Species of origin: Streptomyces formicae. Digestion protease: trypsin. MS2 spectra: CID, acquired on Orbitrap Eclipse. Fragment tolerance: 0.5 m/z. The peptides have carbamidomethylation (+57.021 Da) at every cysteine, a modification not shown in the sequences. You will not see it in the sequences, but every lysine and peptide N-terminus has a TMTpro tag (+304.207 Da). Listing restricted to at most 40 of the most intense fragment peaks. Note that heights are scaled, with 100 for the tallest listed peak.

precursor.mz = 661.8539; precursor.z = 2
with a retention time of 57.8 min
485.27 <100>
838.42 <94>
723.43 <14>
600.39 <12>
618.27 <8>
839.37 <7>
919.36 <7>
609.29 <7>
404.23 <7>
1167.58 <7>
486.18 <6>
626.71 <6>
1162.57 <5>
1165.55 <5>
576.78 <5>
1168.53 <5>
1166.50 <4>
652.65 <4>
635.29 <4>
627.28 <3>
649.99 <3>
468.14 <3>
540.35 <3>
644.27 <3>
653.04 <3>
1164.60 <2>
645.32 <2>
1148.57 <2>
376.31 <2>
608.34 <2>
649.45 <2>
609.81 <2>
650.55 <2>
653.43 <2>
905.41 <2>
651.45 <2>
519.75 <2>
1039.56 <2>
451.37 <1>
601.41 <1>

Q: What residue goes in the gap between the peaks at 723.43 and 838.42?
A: Observed difference: 114.99. Matching residue: aspartate (D). Residue mass: 115.03.

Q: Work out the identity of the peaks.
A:
485.27	y5+
600.39	y6+
919.36	y9+
404.23	b1+
608.34	b3+
723.43	b4+
838.42	b5+
1148.57	b9+
376.31	a1+
653.04	p-H2O++
486.18	y5+ isotope
601.41	y6+ isotope
839.37	b5+ isotope

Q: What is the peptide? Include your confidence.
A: VGFDDPAAAR
Confidence in the match: 99%
Lower-ranked matches: nothing close

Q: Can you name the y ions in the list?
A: y5, y6 and y9.

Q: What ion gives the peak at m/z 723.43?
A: What appears at m/z 723.43 is b4+, namely the first 4 residues (VGFD), charge 1+.

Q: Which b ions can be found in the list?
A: b1, b3, b4, b5 and b9.